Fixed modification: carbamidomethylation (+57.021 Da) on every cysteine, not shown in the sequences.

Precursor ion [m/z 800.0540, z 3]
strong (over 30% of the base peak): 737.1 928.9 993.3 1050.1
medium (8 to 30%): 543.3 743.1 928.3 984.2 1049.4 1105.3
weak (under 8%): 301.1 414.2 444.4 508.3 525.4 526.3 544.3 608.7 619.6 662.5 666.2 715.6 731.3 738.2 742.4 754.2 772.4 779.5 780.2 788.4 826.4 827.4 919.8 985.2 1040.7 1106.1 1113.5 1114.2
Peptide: TAQLEPTDLVDVYYKPMDDGK
Certainty: very likely, 90%
Calculated monoisotopic mass: 2397.1410 Da
Precursor error: -0.3 ppm
Backbone bonds with an ion: 4 of 20
Observed mass: 2397.140 Da
Order taken from the database: T1-A2, P6-K21
Marked peaks:
- b4, 414.2
- b5-H2O, 525.4
- b5-H2O iso1, 526.3
- b5, 543.3
- b5 iso1, 544.3
- y16^3+, 619.6
- y19-H2O^3+ or y19-NH3^3+, 737.1
- y19^3+, 743.1
- y16^2+, 928.9
- y17-H2O^2+, 984.2
- y17^2+, 993.3
- y18^2+, 1049.4
- y19^2+, 1113.5

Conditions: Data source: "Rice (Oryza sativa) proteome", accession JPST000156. Sample: Oryza sativa. The proteins had been digested by trypsin. The instrument used was LTQ Orbitrap. The fragment scans are low resolution (about ±0.5 m/z).